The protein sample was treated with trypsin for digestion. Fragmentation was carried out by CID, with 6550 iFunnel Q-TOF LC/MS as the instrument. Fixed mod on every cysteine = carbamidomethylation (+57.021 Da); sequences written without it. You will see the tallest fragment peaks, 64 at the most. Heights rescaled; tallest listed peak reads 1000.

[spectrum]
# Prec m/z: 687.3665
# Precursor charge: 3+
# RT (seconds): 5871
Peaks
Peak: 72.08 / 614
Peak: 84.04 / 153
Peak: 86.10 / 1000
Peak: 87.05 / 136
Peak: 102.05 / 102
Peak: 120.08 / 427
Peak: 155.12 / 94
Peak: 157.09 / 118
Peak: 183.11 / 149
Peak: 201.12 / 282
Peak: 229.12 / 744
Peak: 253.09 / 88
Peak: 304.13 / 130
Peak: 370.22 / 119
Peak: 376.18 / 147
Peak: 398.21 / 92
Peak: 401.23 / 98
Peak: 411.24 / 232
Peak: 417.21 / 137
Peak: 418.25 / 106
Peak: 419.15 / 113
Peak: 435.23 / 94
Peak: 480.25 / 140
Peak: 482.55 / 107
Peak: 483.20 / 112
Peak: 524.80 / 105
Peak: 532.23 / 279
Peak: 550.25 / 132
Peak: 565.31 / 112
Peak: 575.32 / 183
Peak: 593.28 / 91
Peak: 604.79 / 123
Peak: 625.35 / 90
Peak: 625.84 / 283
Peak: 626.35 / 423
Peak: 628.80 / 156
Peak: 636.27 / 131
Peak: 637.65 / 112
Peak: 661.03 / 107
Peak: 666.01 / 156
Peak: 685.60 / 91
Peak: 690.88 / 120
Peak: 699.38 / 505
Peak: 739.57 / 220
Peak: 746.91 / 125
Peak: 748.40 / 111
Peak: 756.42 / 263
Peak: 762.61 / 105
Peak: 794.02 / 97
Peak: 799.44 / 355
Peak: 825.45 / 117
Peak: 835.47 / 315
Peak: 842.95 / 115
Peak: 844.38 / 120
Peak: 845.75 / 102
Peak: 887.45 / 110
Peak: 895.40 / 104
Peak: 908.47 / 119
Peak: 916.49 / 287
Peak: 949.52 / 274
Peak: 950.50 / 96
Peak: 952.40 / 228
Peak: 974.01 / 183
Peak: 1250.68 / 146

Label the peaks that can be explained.
86.10 (imm L/I); 229.12 (b2); 72.08 (imm V); 699.38 (y12++); 120.08 (imm F); 799.44 (y14++); 835.47 (y7); 916.49 (y16++); 625.84 (y11++); 201.12 (a2); 532.23 (b5-H2O); 949.52 (y8); 411.24 (y3); 974.01 (y17++); 575.32 (y10++); 376.18 (b3); 1250.68 (y11); 87.05 (imm N); 550.25 (b5); 746.91 (y13-H2O++); 690.88 (y12-NH3++); 842.95 (y15++); 418.25 (y7++); 524.80 (y9++); 435.23 (int(FSSI)); 625.35 (y5)

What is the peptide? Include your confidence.
IDFSSIFTTVNPIVDHVR, probability 99%

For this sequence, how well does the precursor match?
Calculation gives m/z 687.3652, hence an error of +1.9 ppm.